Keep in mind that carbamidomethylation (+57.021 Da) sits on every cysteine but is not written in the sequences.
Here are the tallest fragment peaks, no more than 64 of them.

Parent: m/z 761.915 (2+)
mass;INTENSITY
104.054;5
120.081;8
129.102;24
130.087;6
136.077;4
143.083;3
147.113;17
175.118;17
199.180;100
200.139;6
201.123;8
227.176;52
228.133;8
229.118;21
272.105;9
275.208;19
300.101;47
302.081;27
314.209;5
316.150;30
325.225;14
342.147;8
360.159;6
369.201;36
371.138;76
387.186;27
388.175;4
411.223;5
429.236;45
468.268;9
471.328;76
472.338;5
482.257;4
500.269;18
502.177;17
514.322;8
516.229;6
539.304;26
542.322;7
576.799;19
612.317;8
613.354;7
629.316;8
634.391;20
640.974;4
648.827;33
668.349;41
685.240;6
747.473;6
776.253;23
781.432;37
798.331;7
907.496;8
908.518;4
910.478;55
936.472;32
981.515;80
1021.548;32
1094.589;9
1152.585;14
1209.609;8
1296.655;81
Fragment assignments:
y1 +R 175.12
y3 +GH 369.20
y4 +V 468.27
y5 +A 539.30
y6 +E 668.35
y7 +I 781.43
y8 +E 910.48
y9 +A 981.52
y10 +L 1094.59
y11 +D 1209.61
y12 +S 1296.66
y12^2+ 648.83
b2 +II 227.18
b3 +S 314.21
b4 +D 429.24
b5 +L 542.32
b6 +A 613.35
y9-H2O^2+ 482.26
b4-H2O 411.22
a2 199.18
a5 514.32
int IS 201.12
int AVG 228.13
int DL 229.12
int ISD 316.15
int SDLA 387.19
Proposed peptide: IISDLAEIEAVGHR (confidence 99%)
PTMs: none; Intensity explained: 56%; Backbone bonds with an ion: 11 of 13; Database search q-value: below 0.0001; Residues whose order the peaks leave open: G12-H13

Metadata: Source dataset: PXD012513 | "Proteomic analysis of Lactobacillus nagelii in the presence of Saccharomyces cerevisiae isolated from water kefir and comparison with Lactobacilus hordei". Recorded for this sample: organism: Liquorilactobacillus hordei; strain: TMW 1.1822; material: whole culture cells; treatment: none (single culture); time: 10 hour; medium: water kefir medium. The proteins were cleaved with trypsin. Instrument and fragmentation method: Q Exactive HF, HCD.